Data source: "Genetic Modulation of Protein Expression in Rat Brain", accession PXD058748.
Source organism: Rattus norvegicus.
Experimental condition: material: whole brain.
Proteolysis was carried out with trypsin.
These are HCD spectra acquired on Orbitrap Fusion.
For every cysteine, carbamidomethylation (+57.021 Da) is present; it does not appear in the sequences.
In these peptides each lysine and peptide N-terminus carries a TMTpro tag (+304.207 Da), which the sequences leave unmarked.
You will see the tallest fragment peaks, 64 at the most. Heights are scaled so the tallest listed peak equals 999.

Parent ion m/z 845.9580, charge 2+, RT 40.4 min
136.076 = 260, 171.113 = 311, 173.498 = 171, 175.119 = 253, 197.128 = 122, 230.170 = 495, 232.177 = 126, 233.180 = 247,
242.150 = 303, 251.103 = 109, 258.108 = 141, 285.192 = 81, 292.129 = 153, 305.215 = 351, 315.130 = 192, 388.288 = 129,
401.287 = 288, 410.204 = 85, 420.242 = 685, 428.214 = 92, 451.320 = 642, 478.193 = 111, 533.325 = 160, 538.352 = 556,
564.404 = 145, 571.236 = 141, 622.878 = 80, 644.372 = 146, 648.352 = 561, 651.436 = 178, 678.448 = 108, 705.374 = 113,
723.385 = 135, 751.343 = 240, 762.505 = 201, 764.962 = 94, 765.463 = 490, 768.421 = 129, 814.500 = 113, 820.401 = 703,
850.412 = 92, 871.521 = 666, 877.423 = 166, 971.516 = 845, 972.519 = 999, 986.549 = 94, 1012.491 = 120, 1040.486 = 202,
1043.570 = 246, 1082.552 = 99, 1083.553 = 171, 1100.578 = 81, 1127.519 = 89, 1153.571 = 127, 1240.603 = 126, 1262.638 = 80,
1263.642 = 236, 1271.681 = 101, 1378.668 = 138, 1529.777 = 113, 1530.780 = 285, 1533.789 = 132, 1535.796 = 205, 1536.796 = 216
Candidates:
1) DSEDVYNLK | almost certain
Mods: only the fixed ones; Mass error: -3.3 ppm; Bonds covered: 6 of 8; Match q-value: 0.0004; Source protein: Carboxymethylenebutenolidase homolog (Cmbl, Q7TP52); Taxon: Rattus norvegicus; Measured neutral mass: 1689.901 Da; Residues whose order the peaks leave open: S2-D4
Labelled peaks:
136.076 = 260 "imm Y", 171.113 = 311 "?", 173.498 = 171 "?", 175.119 = 253 "?", 197.128 = 122 "?", 230.170 = 495 "?", 232.177 = 126 "?", 233.180 = 247 "?",
242.150 = 303 "?", 251.103 = 109 "?", 258.108 = 141 "?", 285.192 = 81 "?", 292.129 = 153 "?", 305.215 = 351 "whole tag", 315.130 = 192 "?", 388.288 = 129 "?",
401.287 = 288 "?", 410.204 = 85 "?", 420.242 = 685 "b1", 428.214 = 92 "?", 451.320 = 642 "y1", 478.193 = 111 "?", 533.325 = 160 "?", 538.352 = 556 "?",
564.404 = 145 "y2", 571.236 = 141 "?", 622.878 = 80 "?", 644.372 = 146 "?", 648.352 = 561 "?", 651.436 = 178 "?", 678.448 = 108 "y3", 705.374 = 113 "?",
723.385 = 135 "?", 751.343 = 240 "b4", 762.505 = 201 "?", 764.962 = 94 "?", 765.463 = 490 "?", 768.421 = 129 "?", 814.500 = 113 "?", 820.401 = 703 "?",
850.412 = 92 "b5", 871.521 = 666 "?", 877.423 = 166 "?", 971.516 = 845 "?", 972.519 = 999 "?", 986.549 = 94 "?", 1012.491 = 120 "?", 1040.486 = 202 "?",
1043.570 = 246 "?", 1082.552 = 99 "?", 1083.553 = 171 "?", 1100.578 = 81 "?", 1127.519 = 89 "b7", 1153.571 = 127 "?", 1240.603 = 126 "b8", 1262.638 = 80 "?",
1263.642 = 236 "?", 1271.681 = 101 "y8", 1378.668 = 138 "?", 1529.777 = 113 "?", 1530.780 = 285 "?", 1533.789 = 132 "?", 1535.796 = 205 "?", 1536.796 = 216 "?"